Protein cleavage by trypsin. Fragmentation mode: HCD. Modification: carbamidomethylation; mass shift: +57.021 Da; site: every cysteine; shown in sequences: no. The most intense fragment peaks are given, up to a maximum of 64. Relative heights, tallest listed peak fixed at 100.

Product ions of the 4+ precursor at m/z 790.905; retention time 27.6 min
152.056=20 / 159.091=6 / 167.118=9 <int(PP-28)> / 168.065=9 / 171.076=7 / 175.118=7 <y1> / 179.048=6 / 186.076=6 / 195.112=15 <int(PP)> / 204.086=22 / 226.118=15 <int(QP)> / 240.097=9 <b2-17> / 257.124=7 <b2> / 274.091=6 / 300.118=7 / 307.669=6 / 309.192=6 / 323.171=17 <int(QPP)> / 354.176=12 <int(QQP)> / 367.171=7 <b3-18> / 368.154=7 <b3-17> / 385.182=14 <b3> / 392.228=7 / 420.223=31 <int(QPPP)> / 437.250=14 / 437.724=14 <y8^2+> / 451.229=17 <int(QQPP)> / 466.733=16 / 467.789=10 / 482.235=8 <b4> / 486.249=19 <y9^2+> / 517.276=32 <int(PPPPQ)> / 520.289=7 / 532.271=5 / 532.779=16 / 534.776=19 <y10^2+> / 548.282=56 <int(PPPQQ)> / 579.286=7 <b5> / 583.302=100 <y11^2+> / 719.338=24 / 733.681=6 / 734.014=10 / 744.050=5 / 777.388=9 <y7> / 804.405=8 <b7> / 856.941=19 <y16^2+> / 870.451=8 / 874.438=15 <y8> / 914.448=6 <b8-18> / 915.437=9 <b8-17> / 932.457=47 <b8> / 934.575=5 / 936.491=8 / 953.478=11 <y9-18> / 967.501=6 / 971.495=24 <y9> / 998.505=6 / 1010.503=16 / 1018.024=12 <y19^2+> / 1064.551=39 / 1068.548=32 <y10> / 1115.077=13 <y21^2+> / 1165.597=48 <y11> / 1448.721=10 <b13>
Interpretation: QQQPPPQQPPPPQPPPQQPPPPPSYSPAR
Certainty: 99%
Could also be: none in contention
Modified residues: none
Chemical formula: C144H214N40O41
Calculated mass: 3159.5890 Da
Intensity explained: 69%
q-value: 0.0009
Neutral mass: 3159.591 Da
Peptide ends: one end was not made by the enzyme